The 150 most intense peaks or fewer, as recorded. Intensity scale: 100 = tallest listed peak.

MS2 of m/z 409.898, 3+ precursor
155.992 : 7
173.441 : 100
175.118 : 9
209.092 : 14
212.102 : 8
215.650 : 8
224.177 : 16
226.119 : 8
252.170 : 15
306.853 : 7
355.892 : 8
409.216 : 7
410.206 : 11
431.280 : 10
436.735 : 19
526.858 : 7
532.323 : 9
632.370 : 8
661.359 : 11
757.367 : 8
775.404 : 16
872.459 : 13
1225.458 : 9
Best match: NKIPNETKQR
Conf.: secure
Intensity explained: 29% | Backbone bonds with an ion: 6 of 9 | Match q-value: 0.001 | Neutral mass: 1226.672 Da | Order not shown by the fragments: N1-I3, K8-Q9
Fragment annotation:
  436.735 y7 2+
  775.404 y6
  872.459 y7
  661.359 y5
  431.280 y3
  175.118 y1
  532.323 y4
  226.119 b2-NH3

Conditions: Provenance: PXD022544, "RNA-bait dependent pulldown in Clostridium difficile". Sample species: Clostridioides difficile 630. Sample details: strain: 630; material: cell lysate; extract: RNA-bait pull-down eluate (streptavidin beads). The proteins were cleaved with trypsin. Acquisition: HCD on Orbitrap Fusion.